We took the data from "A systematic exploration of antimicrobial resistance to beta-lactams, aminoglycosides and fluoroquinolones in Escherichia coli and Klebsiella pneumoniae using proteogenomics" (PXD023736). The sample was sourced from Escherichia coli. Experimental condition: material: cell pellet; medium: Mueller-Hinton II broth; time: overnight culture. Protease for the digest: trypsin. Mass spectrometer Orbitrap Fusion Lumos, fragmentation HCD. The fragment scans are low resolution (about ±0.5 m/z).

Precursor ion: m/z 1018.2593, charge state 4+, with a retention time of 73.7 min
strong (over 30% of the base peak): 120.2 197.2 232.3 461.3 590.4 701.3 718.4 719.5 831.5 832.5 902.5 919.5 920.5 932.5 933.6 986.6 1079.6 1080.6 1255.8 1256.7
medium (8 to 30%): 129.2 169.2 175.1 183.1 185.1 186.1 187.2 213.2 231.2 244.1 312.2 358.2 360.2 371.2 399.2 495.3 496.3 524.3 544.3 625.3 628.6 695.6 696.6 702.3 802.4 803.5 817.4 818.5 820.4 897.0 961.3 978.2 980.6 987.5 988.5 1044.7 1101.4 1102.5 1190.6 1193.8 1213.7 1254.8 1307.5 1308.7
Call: LATEFSGNVPVLN(+0.98)AGDGSNQHPTQTLLDLFTIQETQGR
Reliability: less likely
Other possibilities: LATEFSGNVPVLNAGDGSN(+0.98)QHPTQTLLDLFTIQETQGR - less likely; LATEFSGNVPVLNAGDGSNQHPTQTLLDLFTIQETQGR as its M+1 isotope - less likely; LATEFSGNVPVLNAGDGSNQHPTQTLLDLFTIQ(+0.98)ETQGR - less likely
Peak assignments, assuming the first:
- 718.4: y6+
- 932.5: y8+
- 831.5: y7+
- 590.4: y5+
- 461.3: y4+
- 1079.6: y9+
- 120.2: imm(F)
- 919.5: b9+
- 719.5: y6+ isotope
- 933.6: y8+ isotope
- 1080.6: y9+ isotope
- 920.5: b9+ isotope
- 902.5: b9-NH3+
- 832.5: y7+ isotope
- 232.3: y2+
- 185.1: b2+
- 360.2: y3+
- 988.5: a10+
- 978.2: b20-H2O++
- 544.3: b5-H2O+
- 231.2: y4++
- 820.4: b8+
- 802.4: b8-H2O+
- 175.1: y1+